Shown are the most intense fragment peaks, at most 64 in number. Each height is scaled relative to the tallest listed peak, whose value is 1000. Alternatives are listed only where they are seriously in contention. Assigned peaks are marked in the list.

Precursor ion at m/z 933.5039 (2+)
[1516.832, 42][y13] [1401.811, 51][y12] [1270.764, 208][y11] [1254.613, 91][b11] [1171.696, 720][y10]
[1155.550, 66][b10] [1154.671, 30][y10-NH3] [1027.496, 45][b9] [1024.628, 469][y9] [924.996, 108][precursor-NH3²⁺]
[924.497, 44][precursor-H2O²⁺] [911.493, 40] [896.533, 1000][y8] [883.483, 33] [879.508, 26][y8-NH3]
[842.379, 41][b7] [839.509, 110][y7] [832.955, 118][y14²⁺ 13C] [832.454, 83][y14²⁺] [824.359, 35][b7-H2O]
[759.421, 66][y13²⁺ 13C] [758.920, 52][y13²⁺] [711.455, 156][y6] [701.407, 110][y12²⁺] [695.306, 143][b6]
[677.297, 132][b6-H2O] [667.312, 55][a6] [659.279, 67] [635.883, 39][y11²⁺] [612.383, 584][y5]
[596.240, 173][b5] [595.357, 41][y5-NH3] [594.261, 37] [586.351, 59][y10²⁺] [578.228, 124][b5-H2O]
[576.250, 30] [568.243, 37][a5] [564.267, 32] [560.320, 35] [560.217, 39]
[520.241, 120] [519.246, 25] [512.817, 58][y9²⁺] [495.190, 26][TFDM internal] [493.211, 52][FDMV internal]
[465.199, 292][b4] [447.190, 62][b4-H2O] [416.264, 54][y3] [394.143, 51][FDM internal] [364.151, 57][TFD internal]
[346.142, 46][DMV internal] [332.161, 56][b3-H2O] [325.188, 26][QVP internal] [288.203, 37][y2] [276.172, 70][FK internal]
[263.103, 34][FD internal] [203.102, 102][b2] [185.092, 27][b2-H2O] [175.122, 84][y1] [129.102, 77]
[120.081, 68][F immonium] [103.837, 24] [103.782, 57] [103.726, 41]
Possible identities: {"TTFDMVFKGQVPVQIR": "99%"}
Molecular formula: C85H136N22O23S
Monoisotopic mass: 1864.9869 Da
Error: +3.4 ppm
Matched intensity: 91%
Bond coverage: 13 of 15
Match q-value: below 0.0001
Observed mass: 1864.993 Da

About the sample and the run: Species in the dataset: Cellulophaga lytica and Pseudosulfitobacter pseudonitzschiae. Sample details: material: cells from agar colonies; medium: RMAR agar (1.2% agar). Protein digestion was performed with trypsin. Spectra were recorded on Orbitrap Exploris 480 using HCD fragmentation.